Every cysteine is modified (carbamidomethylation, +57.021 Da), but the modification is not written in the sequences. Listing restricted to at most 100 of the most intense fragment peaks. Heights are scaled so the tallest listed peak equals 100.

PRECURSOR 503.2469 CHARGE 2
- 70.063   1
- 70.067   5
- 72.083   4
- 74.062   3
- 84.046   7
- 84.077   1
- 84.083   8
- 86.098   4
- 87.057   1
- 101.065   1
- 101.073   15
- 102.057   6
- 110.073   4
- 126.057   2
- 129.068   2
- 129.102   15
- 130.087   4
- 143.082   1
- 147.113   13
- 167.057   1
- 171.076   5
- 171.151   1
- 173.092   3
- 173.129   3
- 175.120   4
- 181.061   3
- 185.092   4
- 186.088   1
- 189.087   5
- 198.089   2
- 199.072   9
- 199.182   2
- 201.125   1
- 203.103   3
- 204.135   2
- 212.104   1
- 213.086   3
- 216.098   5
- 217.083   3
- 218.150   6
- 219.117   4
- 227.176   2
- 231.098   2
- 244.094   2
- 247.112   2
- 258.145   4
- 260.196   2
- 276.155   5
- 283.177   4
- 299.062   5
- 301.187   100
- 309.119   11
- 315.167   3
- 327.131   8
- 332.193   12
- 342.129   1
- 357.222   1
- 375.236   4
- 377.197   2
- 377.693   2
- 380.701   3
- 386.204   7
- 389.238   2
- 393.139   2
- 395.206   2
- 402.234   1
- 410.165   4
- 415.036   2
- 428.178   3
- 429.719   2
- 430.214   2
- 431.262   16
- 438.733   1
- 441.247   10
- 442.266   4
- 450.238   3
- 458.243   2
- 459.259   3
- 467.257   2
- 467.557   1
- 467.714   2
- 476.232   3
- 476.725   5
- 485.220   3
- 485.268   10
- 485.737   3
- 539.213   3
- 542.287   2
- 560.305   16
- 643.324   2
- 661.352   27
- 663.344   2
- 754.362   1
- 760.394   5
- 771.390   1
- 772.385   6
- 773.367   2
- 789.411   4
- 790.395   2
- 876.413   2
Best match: ESQTEVNAK
Estimated probability: 0.99
Elemental formula: C40H68N12O18
Precursor error: +1.8 ppm
Bonds covered: 7 of 8
Protein: Leucine zipper putative tumor suppressor 1 (LZTS1, Q9Y250)
Residues: 400-408
Organism: Homo sapiens
Measured neutral mass: 1004.479 Da
Fragment annotation:
72.083	immonium V
102.057	a1
129.102	y1-H2O
130.087	y1-NH3
147.113	y1
189.087	a2
199.072	b2-H2O
201.125	y2-NH3
217.083	b2
218.150	y2
315.167	y3-NH3
327.131	b3-H2O
332.193	y3
386.204	y7-H2O++
395.206	y7++
428.178	b4-H2O
429.719	y8-H2O++
430.214	y8-NH3++
431.262	y4
560.305	y5
661.352	y6
772.385	y7-NH3
789.411	y7

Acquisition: The sample analysed here came from Homo sapiens. Sample details: material: glioblastoma cell line cells. Frag. method: HCD.